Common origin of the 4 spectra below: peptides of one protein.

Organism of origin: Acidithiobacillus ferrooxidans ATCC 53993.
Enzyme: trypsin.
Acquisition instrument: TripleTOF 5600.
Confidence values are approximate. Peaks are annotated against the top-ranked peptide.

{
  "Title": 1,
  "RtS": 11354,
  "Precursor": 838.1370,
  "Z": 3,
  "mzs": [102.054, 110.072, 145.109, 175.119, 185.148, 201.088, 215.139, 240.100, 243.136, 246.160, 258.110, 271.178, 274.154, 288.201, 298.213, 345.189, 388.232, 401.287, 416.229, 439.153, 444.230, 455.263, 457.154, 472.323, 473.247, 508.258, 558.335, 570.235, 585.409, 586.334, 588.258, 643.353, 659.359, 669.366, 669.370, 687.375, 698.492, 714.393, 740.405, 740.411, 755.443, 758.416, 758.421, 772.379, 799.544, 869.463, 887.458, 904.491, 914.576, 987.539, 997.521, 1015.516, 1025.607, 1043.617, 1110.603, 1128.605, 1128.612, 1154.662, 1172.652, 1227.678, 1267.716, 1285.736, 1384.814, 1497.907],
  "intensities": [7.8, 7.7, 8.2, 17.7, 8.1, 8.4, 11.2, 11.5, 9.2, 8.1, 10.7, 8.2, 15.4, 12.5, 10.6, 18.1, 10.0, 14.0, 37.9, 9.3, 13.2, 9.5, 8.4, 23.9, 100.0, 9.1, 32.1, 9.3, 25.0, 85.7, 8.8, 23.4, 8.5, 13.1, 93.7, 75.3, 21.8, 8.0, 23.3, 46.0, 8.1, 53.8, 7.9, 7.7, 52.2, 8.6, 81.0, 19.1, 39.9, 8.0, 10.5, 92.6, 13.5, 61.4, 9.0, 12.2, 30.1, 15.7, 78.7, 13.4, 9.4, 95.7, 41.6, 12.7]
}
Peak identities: 175.119 (y1 +R), 288.201 (y2 +I), 401.287 (y3 +L), 472.323 (y4 +A), 585.409 (y5 +L), 698.492 (y6 +L), 799.544 (y7 +T), 914.576 (y8 +D), 1043.617 (y9 +E), 1172.652 (y10 +E), 1285.736 (y11 +L), 1384.814 (y12 +V), 1497.907 (y13 +L), 274.154 (b1 +(+144.10)-E), 345.189 (b2 +A), 416.229 (b3 +A), 473.247 (b4 +G), 586.334 (b5 +L), 687.375 (b6 +T), 758.416 (b7 +A), 887.458 (b8 +E), 1015.516 (b9 +Q), 1128.605 (b10 +L), 1227.678 (b11 +V), 271.178 (y2-NH3), 1025.607 (y9-H2O), 1154.662 (y10-H2O), 1267.716 (y11-H2O), 669.370 (b6-H2O), 740.405 (b7-H2O), 869.463 (b8-H2O), 997.521 (b9-H2O), 1110.603 (b10-H2O), 246.160 (a1), 388.232 (a3), 558.335 (a5), 201.088 (int. AE), 215.139 (int. LT), 240.100 (int. EQ-H2O), 243.136 (int. LE), 258.110 (int. EQ), 298.213 (int. LLA), 102.054 (imm E), 145.109 (intact tag)
Best candidate: (+144.10)-EAAGLTAEQLVLEEDTLLALIR (0.99)

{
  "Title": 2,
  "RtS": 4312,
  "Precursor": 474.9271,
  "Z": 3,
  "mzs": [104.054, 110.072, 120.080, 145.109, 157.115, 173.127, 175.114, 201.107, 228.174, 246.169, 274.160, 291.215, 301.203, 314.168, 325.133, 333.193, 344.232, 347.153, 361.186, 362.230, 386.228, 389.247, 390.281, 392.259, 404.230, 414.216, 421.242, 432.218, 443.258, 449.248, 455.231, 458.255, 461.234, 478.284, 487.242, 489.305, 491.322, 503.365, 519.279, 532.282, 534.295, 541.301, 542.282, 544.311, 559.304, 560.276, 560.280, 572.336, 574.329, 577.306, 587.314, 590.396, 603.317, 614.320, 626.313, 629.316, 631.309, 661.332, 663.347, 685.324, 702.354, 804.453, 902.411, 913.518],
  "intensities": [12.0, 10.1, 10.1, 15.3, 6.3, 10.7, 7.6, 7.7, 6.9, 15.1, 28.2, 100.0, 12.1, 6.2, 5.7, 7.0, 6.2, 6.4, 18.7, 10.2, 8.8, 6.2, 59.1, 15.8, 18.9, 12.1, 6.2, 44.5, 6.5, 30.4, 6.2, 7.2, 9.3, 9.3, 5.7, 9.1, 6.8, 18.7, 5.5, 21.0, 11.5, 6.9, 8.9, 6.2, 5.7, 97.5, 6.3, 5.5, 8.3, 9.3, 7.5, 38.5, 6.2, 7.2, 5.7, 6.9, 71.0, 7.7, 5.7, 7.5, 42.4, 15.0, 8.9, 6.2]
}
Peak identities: 291.215 (y1 +K(+144.10)), 390.281 (y2 +V), 503.365 (y3 +L), 590.396 (y4 +S), 361.186 (b2 +(+144.10)-ES), 432.218 (b3 +A), 560.280 (b4 +Q), 631.309 (b5 +A), 702.354 (b6 +A), 414.216 (b3-H2O), 685.324 (b6-NH3), 902.411 (b8-H2O), 333.193 (a2), 404.230 (a3), 532.282 (a4), 603.317 (a5), 104.054 (imm M), 145.109 (intact tag)
Best candidate: (+144.10)-ESAQAAMSLVK(+144.10) (0.99)

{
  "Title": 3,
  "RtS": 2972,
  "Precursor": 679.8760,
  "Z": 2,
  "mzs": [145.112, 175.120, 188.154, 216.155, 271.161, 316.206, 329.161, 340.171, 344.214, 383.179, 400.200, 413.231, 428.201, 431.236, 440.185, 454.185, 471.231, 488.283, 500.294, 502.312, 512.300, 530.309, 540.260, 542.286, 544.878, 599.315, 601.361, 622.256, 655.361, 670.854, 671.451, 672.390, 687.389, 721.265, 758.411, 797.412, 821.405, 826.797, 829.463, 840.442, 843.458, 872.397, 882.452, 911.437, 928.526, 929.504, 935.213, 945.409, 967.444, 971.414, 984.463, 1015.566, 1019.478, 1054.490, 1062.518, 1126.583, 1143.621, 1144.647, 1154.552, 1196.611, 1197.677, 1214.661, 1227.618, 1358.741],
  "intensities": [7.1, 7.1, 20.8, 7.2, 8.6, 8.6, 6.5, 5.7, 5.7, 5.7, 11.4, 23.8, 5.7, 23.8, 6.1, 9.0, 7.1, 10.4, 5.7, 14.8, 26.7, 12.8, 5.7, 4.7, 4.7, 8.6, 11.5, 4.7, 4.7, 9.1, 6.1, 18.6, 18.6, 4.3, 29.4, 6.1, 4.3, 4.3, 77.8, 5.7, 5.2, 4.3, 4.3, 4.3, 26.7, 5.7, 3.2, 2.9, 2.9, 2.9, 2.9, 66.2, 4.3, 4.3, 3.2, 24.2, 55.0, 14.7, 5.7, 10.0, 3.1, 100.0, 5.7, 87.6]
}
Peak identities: 175.120 (y1 +R), 488.283 (y4 +EAI), 687.389 (y6 +AQ), 758.411 (y7 +A), 829.463 (y8 +A), 928.526 (y9 +V), 1015.566 (y10 +S), 1143.621 (y11 +Q), 344.214 (b2 +(+144.10)-AQ), 431.236 (b3 +S), 530.309 (b4 +V), 672.390 (b6 +AA), 599.315 (y5-NH3), 1126.583 (y11-NH3), 413.231 (b3-H2O), 512.300 (b4-H2O), 655.361 (b6-NH3), 188.154 (a1), 316.206 (a2), 502.312 (a4), 145.112 (intact tag)
Best candidate: (+144.10)-AQSVAAAQEAIR (0.99)

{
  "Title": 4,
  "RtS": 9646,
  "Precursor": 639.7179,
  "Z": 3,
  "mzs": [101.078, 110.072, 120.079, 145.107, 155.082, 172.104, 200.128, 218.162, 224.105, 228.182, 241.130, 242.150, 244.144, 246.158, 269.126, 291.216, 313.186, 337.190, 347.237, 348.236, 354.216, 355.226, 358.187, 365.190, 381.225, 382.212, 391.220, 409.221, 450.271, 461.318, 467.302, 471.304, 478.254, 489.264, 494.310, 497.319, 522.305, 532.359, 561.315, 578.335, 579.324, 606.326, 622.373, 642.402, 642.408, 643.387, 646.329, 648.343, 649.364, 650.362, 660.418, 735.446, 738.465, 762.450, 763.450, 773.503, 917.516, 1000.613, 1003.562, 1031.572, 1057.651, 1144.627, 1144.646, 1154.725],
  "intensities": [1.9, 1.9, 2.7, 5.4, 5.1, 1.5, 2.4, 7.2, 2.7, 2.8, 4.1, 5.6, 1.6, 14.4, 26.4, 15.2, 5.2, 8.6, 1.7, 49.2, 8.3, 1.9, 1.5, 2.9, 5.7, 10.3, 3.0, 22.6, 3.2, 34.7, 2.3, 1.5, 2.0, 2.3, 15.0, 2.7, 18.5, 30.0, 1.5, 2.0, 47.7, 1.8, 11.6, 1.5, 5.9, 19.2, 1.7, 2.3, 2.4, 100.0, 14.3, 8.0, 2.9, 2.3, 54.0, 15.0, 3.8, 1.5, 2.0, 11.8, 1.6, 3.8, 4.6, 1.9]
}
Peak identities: 291.216 (y1 +K(+144.10)), 348.236 (y2 +G), 461.318 (y3 +L), 532.359 (y4 +A), 660.418 (y5 +Q), 773.503 (y6 +L), 1000.613 (y8 +NI), 1057.651 (y9 +G), 246.158 (b1 +(+144.10)-T), 409.221 (b2 +Y), 522.305 (b3 +I), 579.324 (b4 +G), 650.362 (b5 +A), 763.450 (b6 +L), 917.516 (b8 +PG), 1031.572 (b9 +N), 1144.646 (b10 +I), 643.387 (y5-NH3), 561.315 (b4-H2O), 218.162 (a1), 381.225 (a2), 494.310 (a3), 622.373 (a5), 155.082 (int. PG), 242.150 (int. LQ), 269.126 (int. PGN), 313.186 (int. LQA), 382.212 (int. LPGN)
Best candidate: (+144.10)-TYIGALPGNILQALGK(+144.10) (0.99)

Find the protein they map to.
Lon protease (lon-2, B7J6T4).

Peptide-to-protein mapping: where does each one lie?
AQSVAAAQEAIR (44-55), TYIGALPGNILQALGK (407-422), EAAGLTAEQLVLEEDTLLALIR (524-545), ESAQAAMSLVK (647-657).

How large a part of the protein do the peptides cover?
8% of the protein: 61 of 788 residues.